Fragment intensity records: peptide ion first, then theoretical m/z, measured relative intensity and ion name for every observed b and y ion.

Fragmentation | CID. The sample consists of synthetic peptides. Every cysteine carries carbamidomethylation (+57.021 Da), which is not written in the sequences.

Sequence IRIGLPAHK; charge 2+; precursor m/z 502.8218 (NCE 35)
270.192  4% b2, 284.172  8% y2, 429.769  92% b8²⁺, 452.262  23% y4, 553.382  42% b5, 721.472  100% b7,
735.451  12% y7, 858.531  54% b8

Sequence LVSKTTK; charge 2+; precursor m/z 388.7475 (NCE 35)
147.113  2% y1, 213.160  20% b2, 214.647  2% b4²⁺, 282.671  3% y5²⁺, 315.695  2% b6²⁺, 332.205  6% y6²⁺,
349.208  3% y3, 477.303  3% y4, 529.334  2% b5, 564.335  100% y5, 630.382  2% b6, 663.404  9% y6

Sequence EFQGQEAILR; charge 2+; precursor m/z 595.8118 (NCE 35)
175.119  10% y1, 277.118  3% b2, 288.203  85% y2, 401.287  48% y3, 405.177  8% b3, 457.756  50% y8²⁺,
462.198  2% b4, 472.324  46% y4, 531.291  4% y9²⁺, 601.367  51% y5, 719.299  4% b6, 729.425  15% y6,
786.447  100% y7, 790.337  5% b7, 903.421  11% b8, 914.505  18% y8, 1016.505  8% b9

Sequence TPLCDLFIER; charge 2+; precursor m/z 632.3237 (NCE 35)
199.108  3% b2, 304.162  12% y2, 312.192  14% b3, 417.246  16% y3, 472.222  9% b4, 476.731  4% y7²⁺,
533.273  26% y8²⁺, 564.314  31% y4, 581.800  100% y9²⁺, 587.249  16% b5, 677.398  26% y5, 700.333  6% b6,
792.425  56% y6, 847.402  6% b7, 952.456  72% y7, 960.486  6% b8, 1065.540  33% y8, 1089.529  6% b9,
1162.593  2% y9

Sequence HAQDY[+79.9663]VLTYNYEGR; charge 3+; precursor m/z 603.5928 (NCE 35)
175.119  2% y1, 209.103  3% b2, 226.598  1% b4²⁺, 232.140  13% y2, 262.627  1% y4²⁺, 319.648  5% y5²⁺,
348.113  2% b5²⁺, 361.183  20% y3, 397.647  10% b6²⁺, 401.180  23% y6²⁺, 452.189  62% b4, 454.189  38% b7²⁺,
504.713  100% b8²⁺, 508.246  22% y8²⁺, 524.246  61% y4, 557.780  6% y9²⁺, 586.245  45% b9²⁺, 638.289  74% y5,
643.266  15% b10²⁺, 695.219  14% b5, 724.798  36% b11²⁺, 736.808  1% y11²⁺, 789.319  22% b12²⁺, 794.287  67% b6,
800.838  2% y12²⁺, 801.353  61% y6, 817.830  5% b13²⁺, 836.356  19% y13²⁺, 902.400  40% y7, 907.371  56% b7,
1008.419  26% b8, 1015.484  4% y8, 1171.482  2% b9

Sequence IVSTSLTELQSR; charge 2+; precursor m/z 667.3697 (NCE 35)
213.160  11% b2, 262.151  7% y2, 300.192  6% b3, 367.196  2% y6²⁺, 390.210  16% y3, 401.239  5% b4,
467.254  2% y8²⁺, 488.271  4% b5, 503.294  26% y4, 517.777  2% y9²⁺, 561.293  28% y10²⁺, 601.356  17% b6,
610.828  19% y11²⁺, 632.336  24% y5, 702.403  3% b7, 733.384  77% y6, 831.446  7% b8, 846.468  42% y7,
933.500  100% y8, 944.530  6% b9, 1034.548  19% y9, 1072.589  5% b10, 1121.580  83% y10, 1159.620  2% b11,
1220.648  1% y11

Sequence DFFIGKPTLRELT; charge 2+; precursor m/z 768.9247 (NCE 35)
263.103  11% b2, 410.171  34% b3, 507.801  3% y9²⁺, 518.293  4% y4, 523.255  7% b4, 564.343  10% y10²⁺,
580.277  6% b5, 588.332  4% b10²⁺, 631.377  2% y5, 637.877  14% y11²⁺, 652.854  6% b11²⁺, 708.372  2% b6,
709.396  24% b12²⁺, 711.411  35% y12²⁺, 732.425  2% y6, 829.478  100% y7, 957.573  9% y8, 1014.594  51% y9,
1019.556  2% b9, 1127.678  9% y10

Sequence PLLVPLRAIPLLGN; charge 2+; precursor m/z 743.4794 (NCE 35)
211.144  1% b2, 303.166  4% y3, 324.228  19% b3, 395.271  6% b7²⁺, 416.250  3% y4, 423.297  21% b4,
487.331  1% b9²⁺, 513.303  70% y5, 592.400  34% b11²⁺, 626.387  4% y6, 633.433  1% b6, 638.411  1% y12²⁺,
648.942  58% b12²⁺, 677.453  45% b13²⁺, 694.953  3% y13²⁺, 697.424  3% y7, 789.535  1% b7, 860.572  9% b8,
973.656  100% b9, 1070.708  3% b10, 1162.731  12% y11, 1183.792  13% b11, 1275.815  4% y12, 1296.877  4% b12,
1353.898  3% b13

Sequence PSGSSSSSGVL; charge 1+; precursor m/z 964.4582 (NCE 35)
329.146  5% b4, 416.178  5% b5, 462.256  2% y5, 503.210  6% b6, 549.288  1% y6, 590.242  5% b7,
636.320  1% y7, 677.274  7% b8, 734.295  9% b9, 780.373  8% y9, 833.364  100% b10, 867.405  2% y10

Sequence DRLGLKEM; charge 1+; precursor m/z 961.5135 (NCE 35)
407.196  1% y3, 555.325  1% b5, 683.420  11% b6, 690.385  2% y6, 812.462  12% b7, 846.487  100% y7